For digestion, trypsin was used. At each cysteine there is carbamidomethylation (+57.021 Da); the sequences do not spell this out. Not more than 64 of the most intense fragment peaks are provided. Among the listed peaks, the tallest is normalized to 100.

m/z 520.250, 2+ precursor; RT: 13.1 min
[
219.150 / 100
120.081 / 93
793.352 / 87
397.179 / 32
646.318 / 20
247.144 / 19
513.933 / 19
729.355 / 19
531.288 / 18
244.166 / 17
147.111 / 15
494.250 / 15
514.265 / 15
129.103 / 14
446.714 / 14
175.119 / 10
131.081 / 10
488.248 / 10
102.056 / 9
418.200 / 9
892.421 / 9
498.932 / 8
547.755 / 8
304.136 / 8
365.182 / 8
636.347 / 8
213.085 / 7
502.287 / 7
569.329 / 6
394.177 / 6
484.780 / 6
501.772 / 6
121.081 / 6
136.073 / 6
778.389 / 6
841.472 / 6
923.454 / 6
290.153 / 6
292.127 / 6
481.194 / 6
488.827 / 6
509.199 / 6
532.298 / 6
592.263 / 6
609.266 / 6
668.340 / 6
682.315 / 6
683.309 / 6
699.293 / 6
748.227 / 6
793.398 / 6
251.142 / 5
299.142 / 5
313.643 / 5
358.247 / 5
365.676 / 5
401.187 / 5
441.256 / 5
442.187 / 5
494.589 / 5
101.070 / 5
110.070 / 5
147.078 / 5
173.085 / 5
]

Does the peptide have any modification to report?
Yes, specifically oxidation on M3.

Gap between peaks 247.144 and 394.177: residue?
Between the peaks lies a gap of 147.033, matching methionine (M) with oxidation, for which the residue mass is 147.035.

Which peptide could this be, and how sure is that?
FVM(ox)DIQDR
Confidence: confident

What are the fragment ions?
101.070 -> imm Q | 120.081 -> imm F | 175.119 -> y1 | 219.150 -> a2 | 247.144 -> b2 | 365.182 -> y6-CH4SO^2 | 394.177 -> b3 | 397.179 -> y6^2 | 418.200 -> y3 | 446.714 -> y7^2 | 488.248 -> prec-CH4SO^2 | 509.199 -> b4 | 514.265 -> y4-NH3 | 531.288 -> y4 | 646.318 -> y5 | 729.355 -> y6-CH4SO | 793.352 -> y6 | 892.421 -> y7

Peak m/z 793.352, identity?
You are looking at y6 at m/z 793.352, which corresponds to the last 6 residues (MDIQDR), charge 1+.

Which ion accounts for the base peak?
The peak at m/z 219.150 comes from a2, that is, the first 2 residues (FV), charge 1+, minus CO.

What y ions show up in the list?
y1, y3, y4, y5, y6 and y7.

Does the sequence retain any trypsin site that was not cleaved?
The peptide contains none.